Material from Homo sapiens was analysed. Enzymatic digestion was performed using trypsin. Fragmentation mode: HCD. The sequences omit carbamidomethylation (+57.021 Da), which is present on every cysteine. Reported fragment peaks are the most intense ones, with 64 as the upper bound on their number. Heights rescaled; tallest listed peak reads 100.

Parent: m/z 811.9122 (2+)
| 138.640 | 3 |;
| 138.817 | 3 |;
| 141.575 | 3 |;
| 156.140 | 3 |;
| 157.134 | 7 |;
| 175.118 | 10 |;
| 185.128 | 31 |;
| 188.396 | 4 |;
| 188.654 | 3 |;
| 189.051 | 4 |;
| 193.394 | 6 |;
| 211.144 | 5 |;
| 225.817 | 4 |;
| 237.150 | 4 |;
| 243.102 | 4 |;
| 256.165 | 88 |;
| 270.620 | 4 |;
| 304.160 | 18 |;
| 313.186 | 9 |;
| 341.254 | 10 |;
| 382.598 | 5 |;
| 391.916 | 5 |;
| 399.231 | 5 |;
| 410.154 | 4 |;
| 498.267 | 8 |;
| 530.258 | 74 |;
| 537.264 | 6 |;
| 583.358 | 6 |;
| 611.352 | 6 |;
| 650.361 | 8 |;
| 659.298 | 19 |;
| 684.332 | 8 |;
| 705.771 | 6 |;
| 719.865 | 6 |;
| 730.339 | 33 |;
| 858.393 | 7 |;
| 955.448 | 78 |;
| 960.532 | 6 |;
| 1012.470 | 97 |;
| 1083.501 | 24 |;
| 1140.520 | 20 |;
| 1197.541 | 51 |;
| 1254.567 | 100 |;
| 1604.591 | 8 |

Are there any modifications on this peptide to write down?
Yes, it carries deamidation on Q17.

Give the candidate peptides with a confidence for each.
LAALGGGAGPGAAEPEQ[Deamidated]R
Conf.: 99%

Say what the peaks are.
1254.567 = y14, 1012.470 = y10, 256.165 = b3, 955.448 = y9, 530.258 = y4, 1197.541 = y13, 730.339 = y6, 185.128 = b2, 1083.501 = y11, 1140.520 = y12, 659.298 = y5, 304.160 = y2, 175.118 = y1, 313.186 = internal AALG, 684.332 = y15++, 650.361 = b9-H2O, 157.134 = a2, 858.393 = y8, 611.352 = b8, 583.358 = a8

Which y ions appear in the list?
y1, y2, y4, y5, y6, y8, y9, y10, y11, y12, y13, y14 and y15.

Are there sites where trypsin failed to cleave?
There are none.